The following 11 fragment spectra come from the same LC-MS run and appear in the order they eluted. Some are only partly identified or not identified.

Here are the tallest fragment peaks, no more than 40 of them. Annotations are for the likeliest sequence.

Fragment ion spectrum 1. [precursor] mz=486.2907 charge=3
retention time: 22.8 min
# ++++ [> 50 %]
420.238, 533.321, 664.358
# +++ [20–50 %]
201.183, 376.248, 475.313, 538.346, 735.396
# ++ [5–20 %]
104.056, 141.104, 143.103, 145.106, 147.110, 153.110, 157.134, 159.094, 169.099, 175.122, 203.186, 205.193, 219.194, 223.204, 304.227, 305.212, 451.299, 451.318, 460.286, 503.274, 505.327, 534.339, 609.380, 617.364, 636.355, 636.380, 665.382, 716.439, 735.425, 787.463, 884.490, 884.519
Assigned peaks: y1 (451.318), y2 (538.346), y3 (609.380), b1 (420.238), b2 (533.321), b3 (664.358), b4 (735.396), a2 (505.327), a3 (636.355), tag ion (305.212)
Best hit: [+304.2054]-DLMALASK[+304.2054]
Estimated probability: 95%
Could also be: -

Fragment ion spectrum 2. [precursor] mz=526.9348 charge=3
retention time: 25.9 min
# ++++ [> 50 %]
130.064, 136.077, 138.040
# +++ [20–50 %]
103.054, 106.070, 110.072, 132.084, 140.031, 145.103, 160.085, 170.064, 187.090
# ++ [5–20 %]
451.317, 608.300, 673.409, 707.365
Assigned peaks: no assignments
Best hit: unknown

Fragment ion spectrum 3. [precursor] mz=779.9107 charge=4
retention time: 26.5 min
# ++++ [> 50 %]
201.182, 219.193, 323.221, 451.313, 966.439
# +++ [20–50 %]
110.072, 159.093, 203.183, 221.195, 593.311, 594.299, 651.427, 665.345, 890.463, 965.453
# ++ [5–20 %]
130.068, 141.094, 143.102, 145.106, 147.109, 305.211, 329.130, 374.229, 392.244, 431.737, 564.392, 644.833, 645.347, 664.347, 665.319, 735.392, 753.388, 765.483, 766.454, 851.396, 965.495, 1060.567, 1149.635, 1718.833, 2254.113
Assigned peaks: no assignments
Best hit: no confident match

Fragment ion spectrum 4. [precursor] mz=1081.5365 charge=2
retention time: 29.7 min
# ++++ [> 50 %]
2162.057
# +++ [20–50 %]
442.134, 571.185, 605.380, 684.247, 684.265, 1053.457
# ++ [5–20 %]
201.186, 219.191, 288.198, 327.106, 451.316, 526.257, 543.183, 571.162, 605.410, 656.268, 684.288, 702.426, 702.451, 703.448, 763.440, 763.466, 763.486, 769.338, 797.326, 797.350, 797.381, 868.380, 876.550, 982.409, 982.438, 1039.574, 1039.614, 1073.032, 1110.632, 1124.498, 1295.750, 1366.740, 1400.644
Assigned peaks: no assignments
Best hit: none found

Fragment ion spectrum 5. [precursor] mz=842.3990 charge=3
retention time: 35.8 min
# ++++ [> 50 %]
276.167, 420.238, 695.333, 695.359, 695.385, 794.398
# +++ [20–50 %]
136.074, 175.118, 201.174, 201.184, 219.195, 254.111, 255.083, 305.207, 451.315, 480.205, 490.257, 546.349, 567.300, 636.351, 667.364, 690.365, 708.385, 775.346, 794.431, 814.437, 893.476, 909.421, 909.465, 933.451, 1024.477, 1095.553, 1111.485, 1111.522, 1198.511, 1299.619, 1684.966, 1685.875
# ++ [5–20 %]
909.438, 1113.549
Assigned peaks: no assignments
Best hit: no reliable match

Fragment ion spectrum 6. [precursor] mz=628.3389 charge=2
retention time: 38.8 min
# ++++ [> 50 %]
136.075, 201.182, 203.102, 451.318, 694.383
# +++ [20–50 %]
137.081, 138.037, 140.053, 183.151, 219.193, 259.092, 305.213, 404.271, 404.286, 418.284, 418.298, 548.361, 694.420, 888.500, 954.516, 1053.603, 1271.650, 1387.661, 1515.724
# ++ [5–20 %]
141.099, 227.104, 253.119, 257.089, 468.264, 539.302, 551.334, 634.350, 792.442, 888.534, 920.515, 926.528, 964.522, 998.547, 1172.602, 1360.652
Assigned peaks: y2 (203.102), b1 (418.298), b3 (694.420), b5 (954.516), b6 (1053.603), a5 (926.528), immonium Y (136.075), tag ion (305.213)
Best hit: [+304.2054]-LFEPYVPS
Estimated probability: 35%
Could also be: none of these [65%]

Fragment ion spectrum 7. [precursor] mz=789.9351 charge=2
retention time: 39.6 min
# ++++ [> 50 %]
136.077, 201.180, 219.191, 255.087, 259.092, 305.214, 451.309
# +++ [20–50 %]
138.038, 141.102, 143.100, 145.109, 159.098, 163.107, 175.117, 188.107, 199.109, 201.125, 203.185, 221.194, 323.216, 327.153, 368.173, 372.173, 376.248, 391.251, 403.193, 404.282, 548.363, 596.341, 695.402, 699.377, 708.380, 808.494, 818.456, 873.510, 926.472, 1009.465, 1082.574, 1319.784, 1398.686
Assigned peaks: no assignments
Best hit: unidentified

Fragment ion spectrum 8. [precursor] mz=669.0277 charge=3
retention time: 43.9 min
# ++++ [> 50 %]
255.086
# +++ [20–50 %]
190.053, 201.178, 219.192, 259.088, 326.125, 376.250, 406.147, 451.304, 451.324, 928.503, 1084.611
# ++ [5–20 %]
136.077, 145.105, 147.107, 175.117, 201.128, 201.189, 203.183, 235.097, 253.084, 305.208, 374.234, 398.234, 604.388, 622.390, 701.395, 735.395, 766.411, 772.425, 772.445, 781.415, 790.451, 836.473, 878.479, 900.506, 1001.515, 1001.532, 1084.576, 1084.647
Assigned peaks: y1 (175.117), y9 (1001.532), b3 (604.388), b5 (790.451), y10-18 (1084.576), b5-18 (772.445)
Best hit: [+304.2054]-SVLADLTPSEAESLLR
Estimated probability: 35%
Could also be: none of these [65%]

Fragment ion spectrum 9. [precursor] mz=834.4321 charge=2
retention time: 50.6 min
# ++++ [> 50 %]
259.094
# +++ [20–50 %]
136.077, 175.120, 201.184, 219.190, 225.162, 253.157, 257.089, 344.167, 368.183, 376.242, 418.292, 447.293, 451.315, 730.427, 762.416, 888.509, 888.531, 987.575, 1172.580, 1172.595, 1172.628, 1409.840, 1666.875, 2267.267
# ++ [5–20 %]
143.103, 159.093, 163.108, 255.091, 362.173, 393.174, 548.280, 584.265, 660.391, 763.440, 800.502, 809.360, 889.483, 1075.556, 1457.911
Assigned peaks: no assignments
Best hit: unidentified

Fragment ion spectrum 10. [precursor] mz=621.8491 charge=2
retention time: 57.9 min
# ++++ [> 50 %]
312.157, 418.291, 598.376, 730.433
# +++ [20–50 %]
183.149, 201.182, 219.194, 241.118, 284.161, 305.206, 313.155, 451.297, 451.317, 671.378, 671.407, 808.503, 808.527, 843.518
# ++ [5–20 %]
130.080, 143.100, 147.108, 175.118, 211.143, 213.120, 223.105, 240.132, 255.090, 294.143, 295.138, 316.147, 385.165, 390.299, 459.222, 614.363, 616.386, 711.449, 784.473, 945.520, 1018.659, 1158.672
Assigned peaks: no assignments
Best hit: no reliable match

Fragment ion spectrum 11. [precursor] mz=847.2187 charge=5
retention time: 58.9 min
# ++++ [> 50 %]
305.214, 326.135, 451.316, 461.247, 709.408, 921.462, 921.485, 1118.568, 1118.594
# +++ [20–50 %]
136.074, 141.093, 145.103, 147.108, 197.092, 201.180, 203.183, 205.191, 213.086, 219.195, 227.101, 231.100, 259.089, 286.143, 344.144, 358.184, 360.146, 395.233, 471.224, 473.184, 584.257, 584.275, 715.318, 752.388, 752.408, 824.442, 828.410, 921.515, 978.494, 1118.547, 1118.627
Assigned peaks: y1 (451.316), y4 (709.408), b3 (344.144), b4 (473.184), b7 (1118.594), b2-18 (197.092), b3-18 (326.135), internal PEMI (471.224), immonium Y (136.074), tag ion (305.214)
Best hit: [+42.0106]-ATEEVNK[+304.2054]PPSLPPYPEMIMEALDGLNEPNGSNK[+304.2054]
Estimated probability: 60%
Could also be: none of these [40%]

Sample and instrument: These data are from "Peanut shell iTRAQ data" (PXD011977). Sample organism: Arachis hypogaea. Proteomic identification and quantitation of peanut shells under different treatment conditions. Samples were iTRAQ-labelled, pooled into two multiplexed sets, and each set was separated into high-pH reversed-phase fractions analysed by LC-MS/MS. Experimental condition: run type: fraction series; material: shell; extract: high-pH reversed-phase peptide fraction; itraq channels: mixed treatment conditions. Enzyme used for proteolysis: trypsin. Note that the instrument was TripleTOF 5600.